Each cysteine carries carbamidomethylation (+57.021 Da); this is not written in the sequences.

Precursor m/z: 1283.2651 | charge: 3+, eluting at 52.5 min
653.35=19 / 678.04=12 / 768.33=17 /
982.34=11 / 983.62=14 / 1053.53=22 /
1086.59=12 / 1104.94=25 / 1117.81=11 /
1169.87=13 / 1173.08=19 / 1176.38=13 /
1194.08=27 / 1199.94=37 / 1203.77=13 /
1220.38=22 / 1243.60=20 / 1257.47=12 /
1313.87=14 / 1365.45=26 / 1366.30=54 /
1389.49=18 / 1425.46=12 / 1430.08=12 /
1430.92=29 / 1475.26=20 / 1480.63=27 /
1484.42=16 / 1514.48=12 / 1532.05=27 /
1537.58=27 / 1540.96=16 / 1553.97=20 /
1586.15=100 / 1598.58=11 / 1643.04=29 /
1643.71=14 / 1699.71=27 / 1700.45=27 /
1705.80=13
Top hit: SYAQNNPLTEYQTEGYDRFQEM(ox)IATIDYDVTR
Probability: 0.90
Precursor mass error: +10.8 ppm
Backbone bonds with an ion: 18 of 31
Protein: Protein translocase subunit SecA (secA, A0A2T5IMH3)
Organism: Trichococcus patagoniensis
Precursor neutral mass: 3846.773 Da
Annotated peaks:
653.35 y5
768.33 y6
982.34 y8
1053.53 y9
1104.94 y18^2+
1169.87 y19^2+
1176.38 y29^3+
1199.94 y30^3+
1203.77 b20^2+
1220.38 y20^2+
1313.87 y11
1365.45 y22^2+
1430.08 y23^2+
1475.26 b25-H2O^2+
1480.63 y24^2+
1484.42 b25^2+
1537.58 y25^2+
1540.96 b26^2+
1586.15 y26^2+
1598.58 b27^2+
1643.04 y27^2+
1699.71 y28^2+ or y14-H2O

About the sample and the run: The sample is from Trichococcus patagoniensis. Sample details: strain: DSM 18806T; material: cells; treatment: growth at 30 °C; extract: French press lysate, in-gel tryptic digest; fraction: gel slice a. The digesting enzyme was trypsin. MS/MS on LTQ Orbitrap, fragmentation by CID. Fragment masses are of low resolution, good to about 0.5 m/z.